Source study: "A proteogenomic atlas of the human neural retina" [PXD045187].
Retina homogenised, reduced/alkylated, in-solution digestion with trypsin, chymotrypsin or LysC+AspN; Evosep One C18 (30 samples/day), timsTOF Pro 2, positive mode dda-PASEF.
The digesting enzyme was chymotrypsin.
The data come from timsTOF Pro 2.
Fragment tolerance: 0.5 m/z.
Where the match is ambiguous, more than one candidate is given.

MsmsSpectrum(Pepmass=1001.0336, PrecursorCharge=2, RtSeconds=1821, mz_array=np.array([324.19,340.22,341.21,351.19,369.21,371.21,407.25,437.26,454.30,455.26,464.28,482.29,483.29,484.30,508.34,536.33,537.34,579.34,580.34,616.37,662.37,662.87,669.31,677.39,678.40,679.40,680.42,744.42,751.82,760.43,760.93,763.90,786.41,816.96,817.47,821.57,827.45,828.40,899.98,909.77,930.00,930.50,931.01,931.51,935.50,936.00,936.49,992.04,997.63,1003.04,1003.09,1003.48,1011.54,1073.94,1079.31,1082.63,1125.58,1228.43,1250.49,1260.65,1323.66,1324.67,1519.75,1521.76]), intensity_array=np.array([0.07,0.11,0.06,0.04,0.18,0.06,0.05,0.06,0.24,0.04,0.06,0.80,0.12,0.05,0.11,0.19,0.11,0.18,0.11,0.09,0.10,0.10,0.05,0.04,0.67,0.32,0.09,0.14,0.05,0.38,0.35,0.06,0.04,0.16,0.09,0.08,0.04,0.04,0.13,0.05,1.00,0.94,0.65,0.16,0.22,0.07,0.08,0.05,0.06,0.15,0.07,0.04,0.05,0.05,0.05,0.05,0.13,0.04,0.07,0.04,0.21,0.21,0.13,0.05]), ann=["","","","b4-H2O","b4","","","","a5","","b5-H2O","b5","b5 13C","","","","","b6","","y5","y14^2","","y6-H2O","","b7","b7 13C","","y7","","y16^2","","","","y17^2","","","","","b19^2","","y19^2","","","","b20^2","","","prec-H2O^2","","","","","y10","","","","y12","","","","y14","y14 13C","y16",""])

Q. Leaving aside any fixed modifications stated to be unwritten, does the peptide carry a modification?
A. No, none.

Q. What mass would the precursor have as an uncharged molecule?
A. 2000.053 Da, from (m/z − 1.00728) × 2.

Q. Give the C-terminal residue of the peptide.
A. L/I, leucine or isoleucine.

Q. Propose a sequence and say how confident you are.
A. {"AAPELPVPTGGPAVGAREQAL": "99%"}

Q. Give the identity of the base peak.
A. The ion y19^2 gives the peak at m/z 930.00; it corresponds to the last 19 residues (PELPVPTGGPAVGAREQAL), charge 2+.

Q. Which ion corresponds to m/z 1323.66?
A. The m/z 1323.66 peak is y14, meaning the last 14 residues (PTGGPAVGAREQAL), charge 1+.

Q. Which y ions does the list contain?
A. y5, y7, y10, y12, y14, y16, y17 and y19.

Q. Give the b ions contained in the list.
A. b4, b5, b6, b7, b19 and b20.